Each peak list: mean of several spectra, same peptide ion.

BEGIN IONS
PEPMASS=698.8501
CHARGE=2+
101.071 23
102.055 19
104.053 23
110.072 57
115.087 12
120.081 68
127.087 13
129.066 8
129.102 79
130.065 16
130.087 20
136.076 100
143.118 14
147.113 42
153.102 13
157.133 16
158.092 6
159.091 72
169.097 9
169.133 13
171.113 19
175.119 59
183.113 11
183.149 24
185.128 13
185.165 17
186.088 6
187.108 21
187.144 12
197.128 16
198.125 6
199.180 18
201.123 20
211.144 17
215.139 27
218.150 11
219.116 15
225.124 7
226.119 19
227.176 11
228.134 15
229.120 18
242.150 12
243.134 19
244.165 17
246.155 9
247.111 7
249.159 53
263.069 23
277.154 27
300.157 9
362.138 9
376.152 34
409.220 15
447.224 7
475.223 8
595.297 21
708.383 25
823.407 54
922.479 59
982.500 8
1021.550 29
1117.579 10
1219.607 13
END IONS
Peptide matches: {"IDM(+15.99)VVDLWYAR": 0.99}
PTMs: oxidation on M3 | Formula: C64H97N15O18S | Calculated monoisotopic mass: 1395.6857 Da | Intensity explained: 39% | Backbone bonds with an ion: 9 of 10 | From protein: Hexitol phosphatase B (hxpB, P77247) | Position in protein: 54-64 | Protein's organism: Escherichia coli | Order not shown by the fragments: I1-D2
Peak identities: 175.119 is y1, 246.155 is y2, 409.220 is y3, 595.297 is y4, 708.383 is y5, 823.407 is y6, 922.479 is y7, 1021.550 is y8, 229.120 is b2, 376.152 is b3, 475.223 is b4, 158.092 is y1-17, 1219.607 is y10-64, 201.123 is a2, 447.224 is a4, 362.138 is int(DM(+15.99)V), 104.053 is immonium M, 136.076 is immonium Y, 159.091 is immonium W

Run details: The sample originates from Escherichia coli. Tandem mass spectra were obtained by HCD.